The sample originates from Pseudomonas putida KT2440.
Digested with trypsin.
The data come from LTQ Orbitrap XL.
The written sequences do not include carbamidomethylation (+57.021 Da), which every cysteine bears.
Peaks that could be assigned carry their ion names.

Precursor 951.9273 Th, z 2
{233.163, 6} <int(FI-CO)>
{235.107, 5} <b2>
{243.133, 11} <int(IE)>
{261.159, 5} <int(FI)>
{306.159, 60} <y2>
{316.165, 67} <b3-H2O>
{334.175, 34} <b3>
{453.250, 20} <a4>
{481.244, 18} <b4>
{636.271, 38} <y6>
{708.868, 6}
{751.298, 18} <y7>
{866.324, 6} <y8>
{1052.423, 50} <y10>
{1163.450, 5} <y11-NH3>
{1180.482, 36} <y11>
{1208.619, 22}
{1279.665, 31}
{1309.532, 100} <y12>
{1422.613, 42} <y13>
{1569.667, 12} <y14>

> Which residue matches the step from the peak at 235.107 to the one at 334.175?
They sit 99.068 apart, and that matches valine (V) (residue mass 99.068).

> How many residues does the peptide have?
17 residues.

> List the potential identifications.
FSVFIEQVSDDGGTDMR (99%)

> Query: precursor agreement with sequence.
The computed m/z is 951.9305; the error is therefore -3.4 ppm.

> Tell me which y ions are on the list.
y2, y6, y7, y8, y10, y11, y12, y13 and y14.

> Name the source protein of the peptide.
Sigma factor AlgU regulatory protein MucB (mucB, Q88MY9), residues 256 to 272.